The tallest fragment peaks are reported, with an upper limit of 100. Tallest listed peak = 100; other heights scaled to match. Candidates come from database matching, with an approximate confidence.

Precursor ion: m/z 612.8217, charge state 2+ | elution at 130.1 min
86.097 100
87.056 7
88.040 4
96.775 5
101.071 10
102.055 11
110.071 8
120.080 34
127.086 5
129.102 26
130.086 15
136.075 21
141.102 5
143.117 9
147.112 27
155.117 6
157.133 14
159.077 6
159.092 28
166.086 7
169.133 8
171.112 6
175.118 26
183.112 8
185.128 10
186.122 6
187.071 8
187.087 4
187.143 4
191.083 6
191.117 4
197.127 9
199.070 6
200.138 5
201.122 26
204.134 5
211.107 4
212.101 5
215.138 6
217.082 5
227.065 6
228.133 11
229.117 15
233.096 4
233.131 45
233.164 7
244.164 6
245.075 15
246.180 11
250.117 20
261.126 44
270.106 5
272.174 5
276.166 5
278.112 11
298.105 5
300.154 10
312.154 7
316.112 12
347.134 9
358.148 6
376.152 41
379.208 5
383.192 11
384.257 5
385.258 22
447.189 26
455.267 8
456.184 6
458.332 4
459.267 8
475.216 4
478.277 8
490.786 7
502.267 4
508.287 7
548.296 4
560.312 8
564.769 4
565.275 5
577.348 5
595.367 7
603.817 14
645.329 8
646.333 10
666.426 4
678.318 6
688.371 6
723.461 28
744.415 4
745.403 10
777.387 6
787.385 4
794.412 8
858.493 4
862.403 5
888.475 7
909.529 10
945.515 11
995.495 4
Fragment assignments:
86.097	immonium L/I
88.040	immonium D
102.055	a1
110.071	immonium H
129.102	y1-18
130.086	y1-17
147.112	y1
159.092	immonium W
217.082	a2
227.065	b2-18
245.075	b2
246.180	y2
298.105	b3-18
316.112	b3
379.208	GAHL internal
455.267	y8^2+
458.332	y4
490.786	y9^2+
548.296	y10^2+
603.817	p-18^2+
666.426	y6
909.529	y8
Peptide call: EDAWGAHLVVK
Estimated confidence: 0.99
PTMs: none
Elemental formula: C56H85N15O16
Calculated monoisotopic mass: 1223.6299 Da
Precursor error: -0.8 ppm
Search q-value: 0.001
Precursor neutral mass: 1223.629 Da
Order taken from the database: W4-G5, A6-H7, L8-V9

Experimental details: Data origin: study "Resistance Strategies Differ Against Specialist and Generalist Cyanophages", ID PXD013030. The sample: organism: Synechococcus; treatment: cyanophage infection. Proteins were subjected to digestion with trypsin. Which instrument and fragmentation? Q Exactive and HCD.